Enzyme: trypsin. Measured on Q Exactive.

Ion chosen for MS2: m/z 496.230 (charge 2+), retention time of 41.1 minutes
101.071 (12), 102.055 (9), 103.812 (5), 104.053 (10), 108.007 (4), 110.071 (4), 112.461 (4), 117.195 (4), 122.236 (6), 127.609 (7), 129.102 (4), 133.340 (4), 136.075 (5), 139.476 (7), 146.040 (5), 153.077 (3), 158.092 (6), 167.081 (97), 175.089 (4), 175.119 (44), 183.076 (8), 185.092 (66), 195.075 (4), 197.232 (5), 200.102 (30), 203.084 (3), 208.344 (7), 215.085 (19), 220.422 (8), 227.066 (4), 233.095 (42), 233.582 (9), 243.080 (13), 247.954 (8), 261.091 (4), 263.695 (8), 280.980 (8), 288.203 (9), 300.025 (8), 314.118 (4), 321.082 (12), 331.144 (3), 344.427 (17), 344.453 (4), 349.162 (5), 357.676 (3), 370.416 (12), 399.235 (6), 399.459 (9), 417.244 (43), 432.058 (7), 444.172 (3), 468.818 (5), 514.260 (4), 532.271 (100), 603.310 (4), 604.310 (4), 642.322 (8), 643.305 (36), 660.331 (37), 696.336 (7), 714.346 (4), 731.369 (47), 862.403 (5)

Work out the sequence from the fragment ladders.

Converting the precursor at m/z 496.230 (2+) to neutral mass gives 990.445 Da.

y series, C-terminal end first, starting from the mass of water plus a proton (19.018):
y1 175.119: +156.101 = R
y2 288.203: +113.084 = L/I
y3 417.244: +129.041 = E
y4 532.271: +115.027 = D
y5 660.331: +128.060 = Q
y6 731.369: +71.038 = A
y7 862.403: +131.034 = M
How far from the last y ion to MH+? 129.05 = E

The peptide matched here is EMAQDELR; its mass is calculated as 990.444 Da. The mass differences alone cannot distinguish L from I.

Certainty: 99%
What each peak is:
mz,ion
532.271,y(4)
731.369,y(6)
175.119,y(1)
417.244,y(3)
233.095,a(2)
660.331,y(5)
643.305,y(5)-17
200.102,internal AQ
243.080,b(2)-18
101.071,immonium Q
104.053,immonium M
102.055,a(1)
288.203,y(2)
642.322,y(5)-18
158.092,y(1)-17
399.235,y(3)-18
862.403,y(7)
175.089,internal MA-28
714.346,y(6)-17
514.260,y(4)-18
261.091,b(2)
314.118,b(3)-18
203.084,internal MA
331.144,internal MAQ
444.172,internal AQDE
357.676,y(6)-17(2+)